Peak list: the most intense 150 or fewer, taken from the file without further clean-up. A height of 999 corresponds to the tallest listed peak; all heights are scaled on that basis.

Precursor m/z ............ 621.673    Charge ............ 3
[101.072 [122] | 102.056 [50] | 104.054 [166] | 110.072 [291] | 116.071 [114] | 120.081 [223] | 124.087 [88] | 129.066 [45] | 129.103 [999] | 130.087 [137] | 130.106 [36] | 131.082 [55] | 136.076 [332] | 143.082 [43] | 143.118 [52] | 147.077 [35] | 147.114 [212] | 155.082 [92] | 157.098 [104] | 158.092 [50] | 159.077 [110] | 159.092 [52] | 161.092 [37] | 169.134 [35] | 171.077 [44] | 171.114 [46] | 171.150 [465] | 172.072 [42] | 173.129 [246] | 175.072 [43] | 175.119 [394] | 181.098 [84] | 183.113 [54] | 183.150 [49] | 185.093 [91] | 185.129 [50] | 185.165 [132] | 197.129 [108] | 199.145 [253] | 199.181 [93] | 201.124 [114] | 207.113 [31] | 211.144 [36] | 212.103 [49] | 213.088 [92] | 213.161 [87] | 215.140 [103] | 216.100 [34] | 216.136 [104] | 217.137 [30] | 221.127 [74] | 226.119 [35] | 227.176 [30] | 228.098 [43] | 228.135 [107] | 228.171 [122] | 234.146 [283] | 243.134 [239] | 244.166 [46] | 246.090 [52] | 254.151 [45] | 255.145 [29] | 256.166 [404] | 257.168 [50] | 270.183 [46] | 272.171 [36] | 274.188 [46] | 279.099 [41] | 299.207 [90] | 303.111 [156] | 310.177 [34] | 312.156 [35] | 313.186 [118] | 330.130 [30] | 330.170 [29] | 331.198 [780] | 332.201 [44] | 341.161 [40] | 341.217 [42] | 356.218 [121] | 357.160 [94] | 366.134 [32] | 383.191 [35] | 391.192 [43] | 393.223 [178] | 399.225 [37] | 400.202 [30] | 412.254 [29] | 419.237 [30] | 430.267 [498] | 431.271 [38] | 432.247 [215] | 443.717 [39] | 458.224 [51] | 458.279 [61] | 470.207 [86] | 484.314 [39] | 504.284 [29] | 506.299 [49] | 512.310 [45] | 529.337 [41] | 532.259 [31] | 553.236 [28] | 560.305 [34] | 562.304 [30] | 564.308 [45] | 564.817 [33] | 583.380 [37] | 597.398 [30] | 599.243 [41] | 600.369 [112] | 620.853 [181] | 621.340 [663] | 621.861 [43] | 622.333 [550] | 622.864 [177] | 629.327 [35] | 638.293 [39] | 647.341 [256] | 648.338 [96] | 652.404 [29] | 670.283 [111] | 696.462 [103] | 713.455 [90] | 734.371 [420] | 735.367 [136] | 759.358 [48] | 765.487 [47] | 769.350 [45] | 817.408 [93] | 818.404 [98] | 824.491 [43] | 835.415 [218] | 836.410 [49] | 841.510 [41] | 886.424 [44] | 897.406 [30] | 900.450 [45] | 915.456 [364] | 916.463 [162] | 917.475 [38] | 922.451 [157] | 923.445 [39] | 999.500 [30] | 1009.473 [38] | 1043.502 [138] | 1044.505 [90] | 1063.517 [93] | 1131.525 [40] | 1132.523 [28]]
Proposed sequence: VKLELLSASSTSSQTPSK 99%
PTMs: none | Molecular formula: C79H139N21O30 | Theoretical neutral mass: 1861.9997 Da | Intensity explained: 31% | Backbone bonds with an ion: 13 of 17 | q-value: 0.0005 | Protein match: 5-hydroxyisourate hydrolase (NCU01428, V5ILW6) | Position in protein: 25-42 | Species: Neurospora crassa | Precursor neutral mass: 1861.997 Da
What each peak is:
147.11: y1
234.15: y2
331.20: y3
432.25: y4
560.31: y5
647.34: y6
734.37: y7
835.42: y8
922.45: y9
1009.47: y10
228.17: b2
583.38: b5
696.46: b6
129.10: y1-H2O
130.09: y1-NH3
216.14: y2-H2O
313.19: y3-H2O
157.10: y3-H2O^2
629.33: y6-H2O
817.41: y8-H2O
818.40: y8-NH3
532.26: y11-NH3^2
211.14: b2-NH3
765.49: b7-H2O
506.30: b10-NH3^2
356.22: LEL internal
484.31: KLEL internal
101.07: Imm-Q
102.06: Imm-E
130.11: y1-H2O iso1
217.14: y2-H2O iso1
332.20: y3 iso1

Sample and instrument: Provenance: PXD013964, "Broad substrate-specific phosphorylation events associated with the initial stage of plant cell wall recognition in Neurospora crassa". Origin (species): Neurospora crassa. Mycelia lysed, reduced, alkylated, trypsin digested, C18 desalted; 200 µg peptides enriched for phosphopeptides by Fe3+-NTA IMAC; label-free LC-MS/MS on Q Exactive (HF) for global and phospho-proteome. Sample conditions: strain: FGSC 2489; genotype: wild type; medium: Vogel's salts, pre-grown on 2% sucrose; treatment: D-xylose; dose: 2 mM; time: 2 minute. The proteins were cleaved with trypsin.